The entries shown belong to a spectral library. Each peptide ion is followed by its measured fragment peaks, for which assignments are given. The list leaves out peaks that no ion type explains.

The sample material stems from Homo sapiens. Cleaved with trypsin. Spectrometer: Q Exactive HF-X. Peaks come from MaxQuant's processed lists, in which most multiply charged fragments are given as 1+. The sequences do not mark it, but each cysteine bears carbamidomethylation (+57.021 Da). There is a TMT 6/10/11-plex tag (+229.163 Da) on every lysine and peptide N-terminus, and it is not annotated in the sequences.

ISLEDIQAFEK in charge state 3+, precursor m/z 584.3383
101.071 = 15 imm. Q
102.055 = 8 imm. E
120.081 = 47 imm. F
201.124 = 8 int SL
230.171 = 53 whole tag
245.078 = 3 int ED
315.260 = 9 a1+
343.255 = 21 b1+
376.277 = 57 y1+
430.287 = 12 b2+
487.308 = 7 y2-H2O+
505.319 = 36 y2+
543.372 = 16 b3+
652.389 = 28 y3+
672.415 = 15 b4+
723.426 = 21 y4+
787.442 = 100 b5+
833.472 = 3 y5-H2O+
834.457 = 4 y5-NH3+
851.484 = 4 y5+
900.527 = 8 b6+
Probability correct: 0.99

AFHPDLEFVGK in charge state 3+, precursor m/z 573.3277
110.071 = 26 imm. H
120.081 = 10 imm. F
185.093 = 6 int PD-CO
201.124 = 2 int DL-CO
213.087 = 36 int PD
229.119 = 1 int DL
230.171 = 23 whole tag
243.135 = 3 int LE
273.213 = 5 a1+
301.208 = 25 b1+
326.172 = 11 int PDL
358.162 = 2 int DLE
376.277 = 10 y1+
420.282 = 13 a2+
433.298 = 56 y2+
448.277 = 56 b2+
455.215 = 7 int PDLE
455.753 = 5 b6++
532.367 = 28 y3+
557.341 = 38 a3+
585.336 = 62 b3+
679.436 = 20 y4+
682.388 = 2 b4+
790.468 = 3 y5-H2O+
797.416 = 100 b5+
808.480 = 3 y5+
921.562 = 3 y6+
1021.532 = 1 b7-H2O+
1036.586 = 2 y7+
Probability correct: 0.99